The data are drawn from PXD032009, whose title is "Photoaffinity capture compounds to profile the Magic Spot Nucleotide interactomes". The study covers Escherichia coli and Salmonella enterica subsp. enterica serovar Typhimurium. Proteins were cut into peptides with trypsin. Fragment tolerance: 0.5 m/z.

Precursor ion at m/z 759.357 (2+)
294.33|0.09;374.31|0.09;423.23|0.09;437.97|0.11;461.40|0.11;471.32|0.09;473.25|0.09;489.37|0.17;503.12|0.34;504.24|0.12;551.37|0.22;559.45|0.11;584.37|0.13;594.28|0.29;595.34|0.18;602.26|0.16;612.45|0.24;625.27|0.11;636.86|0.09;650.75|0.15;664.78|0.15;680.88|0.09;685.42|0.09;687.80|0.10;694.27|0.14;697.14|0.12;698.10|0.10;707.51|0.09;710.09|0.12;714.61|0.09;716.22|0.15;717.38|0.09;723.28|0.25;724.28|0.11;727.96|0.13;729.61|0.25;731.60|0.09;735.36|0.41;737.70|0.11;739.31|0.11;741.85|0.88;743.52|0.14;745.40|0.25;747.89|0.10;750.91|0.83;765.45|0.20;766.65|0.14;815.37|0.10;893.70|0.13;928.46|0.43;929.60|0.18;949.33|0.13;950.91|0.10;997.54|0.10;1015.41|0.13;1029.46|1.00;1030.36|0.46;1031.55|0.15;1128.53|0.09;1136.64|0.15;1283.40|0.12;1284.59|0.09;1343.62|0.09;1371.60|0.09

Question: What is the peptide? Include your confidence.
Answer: MSGGGVTYYVEQAR - 99%

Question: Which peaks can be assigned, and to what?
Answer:
1029.46: y8
1030.36: y8 iso1
928.46: y7
735.36: b8-H2O
503.12: y4
765.45: y6
929.60: y7 iso1
489.37: b6
602.26: y5
584.37: y5-H2O or y10-H2O++
1015.41: b10
504.24: y4 iso1
997.54: b10-H2O
1343.62: b13
1128.53: y9
471.32: b6-H2O
374.31: y3

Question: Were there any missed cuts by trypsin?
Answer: No missed cleavages.

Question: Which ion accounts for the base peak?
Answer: mz=1029.46; ion=y8; description=the last 8 residues (TYYVEQAR), charge 1+